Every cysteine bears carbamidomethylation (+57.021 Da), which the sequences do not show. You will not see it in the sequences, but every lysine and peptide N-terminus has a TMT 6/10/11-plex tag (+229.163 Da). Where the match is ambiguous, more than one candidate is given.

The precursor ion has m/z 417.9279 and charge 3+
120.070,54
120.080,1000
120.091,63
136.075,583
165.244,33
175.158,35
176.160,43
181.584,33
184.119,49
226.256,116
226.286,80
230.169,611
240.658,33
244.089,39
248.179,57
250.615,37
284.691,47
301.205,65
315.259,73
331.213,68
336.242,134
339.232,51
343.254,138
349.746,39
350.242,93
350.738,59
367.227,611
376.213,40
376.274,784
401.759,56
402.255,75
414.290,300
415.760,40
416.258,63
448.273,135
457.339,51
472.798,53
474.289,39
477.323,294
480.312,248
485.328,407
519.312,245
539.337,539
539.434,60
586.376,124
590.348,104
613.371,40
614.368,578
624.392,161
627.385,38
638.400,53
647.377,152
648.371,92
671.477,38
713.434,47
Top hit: LAAEVYK, 0.98
Modifications: only the fixed ones; Mass error: -1.7 ppm; Explained intensity: 47%; Source protein: Afadin (AFDN, P55196); Location: 198-204; Organism: Homo sapiens; Order taken from the database: none
Matched peaks:
m/z 136.075: imm(Y)
m/z 230.169: intact tag
m/z 315.259: a1+
m/z 343.254: b1+
m/z 376.274: y1+
m/z 414.290: b2+
m/z 457.339: a3+
m/z 485.328: b3+
m/z 539.337: y2+
m/z 586.376: a4+
m/z 614.368: b4+
m/z 638.400: y3+
m/z 713.434: b5+

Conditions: This sample is of Homo sapiens origin. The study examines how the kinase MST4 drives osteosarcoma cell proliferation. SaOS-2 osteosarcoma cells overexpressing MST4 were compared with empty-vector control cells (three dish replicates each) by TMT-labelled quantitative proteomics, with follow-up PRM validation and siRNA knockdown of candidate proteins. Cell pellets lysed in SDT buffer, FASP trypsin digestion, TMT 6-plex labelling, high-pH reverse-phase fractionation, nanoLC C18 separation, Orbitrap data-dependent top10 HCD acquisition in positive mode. Experimental condition: strain: SaOS-2; material: osteosarcoma cells; tmt mix: MST4 overexpression and empty vector control, three replicates each. Enzyme: trypsin. The spectra come from Orbitrap Fusion, and fragmentation was by HCD.